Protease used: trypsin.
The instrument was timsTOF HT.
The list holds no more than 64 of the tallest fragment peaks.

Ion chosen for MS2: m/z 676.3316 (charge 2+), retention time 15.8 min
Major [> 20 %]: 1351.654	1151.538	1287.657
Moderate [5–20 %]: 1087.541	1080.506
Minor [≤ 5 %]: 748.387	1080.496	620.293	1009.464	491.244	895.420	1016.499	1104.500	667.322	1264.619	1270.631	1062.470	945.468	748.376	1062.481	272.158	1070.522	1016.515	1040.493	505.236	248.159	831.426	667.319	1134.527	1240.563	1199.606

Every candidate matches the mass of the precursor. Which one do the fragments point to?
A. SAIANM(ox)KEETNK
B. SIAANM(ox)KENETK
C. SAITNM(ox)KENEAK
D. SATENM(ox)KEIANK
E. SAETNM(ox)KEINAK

The answer is B.

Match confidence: 99%
Fragment assignments:
  248.159 y2
  491.244 y4
  620.293 y5
  748.387 y6
  895.420 y7
  1009.464 y8
  505.236 y8++
  1080.496 y9
  1151.538 y10
  1264.619 y11
  272.158 b3
  1104.500 b10
  831.426 y7-CH4SO
  945.468 y8-CH4SO
  1016.499 y9-CH4SO
  1062.481 y9-H2O
  1087.541 y10-CH4SO
  1134.527 y10-NH3
  667.322 parent-H2O++
  1351.654 parent